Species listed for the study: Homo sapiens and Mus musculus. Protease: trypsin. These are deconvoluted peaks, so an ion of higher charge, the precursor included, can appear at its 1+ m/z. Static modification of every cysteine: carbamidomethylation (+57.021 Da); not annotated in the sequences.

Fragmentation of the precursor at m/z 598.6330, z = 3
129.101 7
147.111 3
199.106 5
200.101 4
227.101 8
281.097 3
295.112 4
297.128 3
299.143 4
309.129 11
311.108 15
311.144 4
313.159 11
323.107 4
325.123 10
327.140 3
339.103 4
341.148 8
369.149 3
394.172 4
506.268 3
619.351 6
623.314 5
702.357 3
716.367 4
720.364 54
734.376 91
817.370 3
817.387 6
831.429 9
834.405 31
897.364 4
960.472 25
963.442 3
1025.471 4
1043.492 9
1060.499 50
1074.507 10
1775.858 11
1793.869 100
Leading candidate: VRYSLDPENPTKSCK (prob. 0.99)
Modifications: only the fixed ones
Precursor error: -0.3 ppm
Bonds covered: 9 of 14
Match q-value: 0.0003
Matched peaks:
m/z 1793.869: prec+
m/z 734.376: b(6)+
m/z 720.364: y(6)+
m/z 1060.499: y(9)+
m/z 834.405: y(7)+
m/z 960.472: b(8)+
m/z 1074.507: b(9)+
m/z 831.429: b(7)+
m/z 227.101: internal-PE
m/z 129.101: y(1)-H2O+
m/z 619.351: b(5)+
m/z 817.387: y(7)-NH3+
m/z 199.106: internal-PT
m/z 623.314: y(5)+
m/z 394.172: y(3)+
m/z 716.367: b(6)-H2O+
m/z 702.357: y(6)-H2O+
m/z 506.268: b(4)+
m/z 963.442: y(8)+
m/z 147.111: y(1)+